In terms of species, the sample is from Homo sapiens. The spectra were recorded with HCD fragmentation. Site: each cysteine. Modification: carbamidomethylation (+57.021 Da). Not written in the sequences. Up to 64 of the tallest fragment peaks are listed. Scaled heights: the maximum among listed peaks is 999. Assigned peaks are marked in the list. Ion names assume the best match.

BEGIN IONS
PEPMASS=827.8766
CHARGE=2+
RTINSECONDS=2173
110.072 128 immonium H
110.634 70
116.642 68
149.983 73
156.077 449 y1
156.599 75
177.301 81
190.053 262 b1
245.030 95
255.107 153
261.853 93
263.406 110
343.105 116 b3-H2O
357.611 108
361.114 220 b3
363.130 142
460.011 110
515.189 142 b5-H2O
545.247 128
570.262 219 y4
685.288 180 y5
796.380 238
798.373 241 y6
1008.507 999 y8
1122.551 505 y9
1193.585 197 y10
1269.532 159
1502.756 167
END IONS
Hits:
- [Acetyl]-M[Oxidation]NGTANPLLDREEH, firm, 99%
Mods: acetylation on the N-terminus and oxidation on M1; Formula: C67H107N21O26S; Theoretical neutral mass: 1653.7417 Da; Cleavages seen: 9 of 13